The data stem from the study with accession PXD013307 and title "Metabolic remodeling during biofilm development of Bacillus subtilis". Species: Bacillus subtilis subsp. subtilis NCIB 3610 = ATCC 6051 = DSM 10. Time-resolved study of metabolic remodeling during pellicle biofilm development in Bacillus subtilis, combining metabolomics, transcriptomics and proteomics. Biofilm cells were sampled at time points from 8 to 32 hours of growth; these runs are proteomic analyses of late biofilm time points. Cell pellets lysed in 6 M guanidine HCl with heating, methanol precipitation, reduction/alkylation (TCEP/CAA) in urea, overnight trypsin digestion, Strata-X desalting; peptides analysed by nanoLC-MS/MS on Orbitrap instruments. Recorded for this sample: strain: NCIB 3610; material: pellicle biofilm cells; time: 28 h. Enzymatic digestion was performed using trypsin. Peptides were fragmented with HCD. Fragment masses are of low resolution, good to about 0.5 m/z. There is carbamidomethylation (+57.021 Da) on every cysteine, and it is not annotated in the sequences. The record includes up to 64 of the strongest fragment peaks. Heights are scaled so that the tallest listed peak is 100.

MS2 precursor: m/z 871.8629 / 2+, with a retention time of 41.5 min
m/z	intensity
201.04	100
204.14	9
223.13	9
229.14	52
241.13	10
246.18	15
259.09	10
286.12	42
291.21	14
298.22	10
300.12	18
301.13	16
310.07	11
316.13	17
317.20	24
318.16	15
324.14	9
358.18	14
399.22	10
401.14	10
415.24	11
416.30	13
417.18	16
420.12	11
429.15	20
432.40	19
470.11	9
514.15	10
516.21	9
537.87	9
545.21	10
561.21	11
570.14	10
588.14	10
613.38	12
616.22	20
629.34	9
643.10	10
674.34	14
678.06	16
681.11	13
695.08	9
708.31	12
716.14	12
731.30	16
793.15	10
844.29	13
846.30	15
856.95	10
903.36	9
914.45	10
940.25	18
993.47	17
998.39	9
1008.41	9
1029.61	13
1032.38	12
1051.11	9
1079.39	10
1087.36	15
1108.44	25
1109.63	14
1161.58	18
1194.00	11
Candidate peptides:
#1 YSNGSFFFDEEESGK (fairly confident, 90%)
PTMs: none
Molecular formula: C78H103N17O29
Explained intensity: 10%
Bond coverage: 7 of 14
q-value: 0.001
Observed mass: 1741.711 Da
Ion assignments: 204.14 y2, 223.13 a2, 291.21 y3, 420.12 y4, 678.06 y6, 793.15 y7, 940.25 y8, 1087.36 y9